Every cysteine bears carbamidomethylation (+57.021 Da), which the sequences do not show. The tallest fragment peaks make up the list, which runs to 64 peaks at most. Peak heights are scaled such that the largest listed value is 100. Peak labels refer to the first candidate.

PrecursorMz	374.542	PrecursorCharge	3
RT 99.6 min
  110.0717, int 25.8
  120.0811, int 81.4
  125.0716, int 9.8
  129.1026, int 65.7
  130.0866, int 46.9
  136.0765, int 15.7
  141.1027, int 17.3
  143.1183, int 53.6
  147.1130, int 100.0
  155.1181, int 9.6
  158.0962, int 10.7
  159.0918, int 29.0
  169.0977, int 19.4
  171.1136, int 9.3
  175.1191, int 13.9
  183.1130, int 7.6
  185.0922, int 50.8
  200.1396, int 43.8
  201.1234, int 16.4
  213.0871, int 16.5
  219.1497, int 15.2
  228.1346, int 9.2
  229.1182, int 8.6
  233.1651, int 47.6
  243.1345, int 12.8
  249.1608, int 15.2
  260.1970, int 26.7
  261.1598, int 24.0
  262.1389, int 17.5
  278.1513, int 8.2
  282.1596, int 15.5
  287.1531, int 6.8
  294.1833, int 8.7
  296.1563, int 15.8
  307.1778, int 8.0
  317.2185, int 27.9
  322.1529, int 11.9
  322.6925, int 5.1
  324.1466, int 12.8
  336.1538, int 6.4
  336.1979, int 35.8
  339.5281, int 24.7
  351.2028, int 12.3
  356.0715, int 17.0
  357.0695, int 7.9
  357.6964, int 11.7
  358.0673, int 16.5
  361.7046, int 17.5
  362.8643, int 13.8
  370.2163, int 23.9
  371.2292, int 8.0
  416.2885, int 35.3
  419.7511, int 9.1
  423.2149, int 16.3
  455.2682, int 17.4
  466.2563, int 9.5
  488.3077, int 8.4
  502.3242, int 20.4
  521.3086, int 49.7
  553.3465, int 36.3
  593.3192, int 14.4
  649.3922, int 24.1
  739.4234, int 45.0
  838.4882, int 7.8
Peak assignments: 147.1130 y1+; 260.1970 y2+; 317.2185 y3+; 416.2885 y4+; 553.3465 y5+; 739.4234 y6+; 370.2163 y6++; 838.4882 y7+; 419.7511 y7++; 455.2682 y8++; 336.1979 y9+++; 213.0871 b2+; 129.1026 y1-H2O+; 130.0866 y1-NH3+; 361.7046 y6-NH3++; 185.0922 a2+; 423.2149 int. VWH; 110.0717 H immonium; 159.0918 W immonium
Proposed sequence: DPAVWHVGLK
Assignment confidence: very high, 99%
Next best: nothing close
Chemical formula: C53H80N14O13 | Share of listed intensity explained: 44% | Cleavages seen: 9 of 9 | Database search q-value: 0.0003 | Residues whose order the peaks leave open: none

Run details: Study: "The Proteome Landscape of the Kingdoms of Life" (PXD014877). Automated in-StageTip (PreOmics iST) lysis, reduction and alkylation at 95 °C, trypsin/LysC digestion; eukaryotic peptides fractionated into 8 high-pH reversed-phase fractions; nanoLC on uPAC micropillar columns, label-free DDA on Q Exactive HF-X. The digesting enzyme was trypsin. Fragmentation was done with HCD.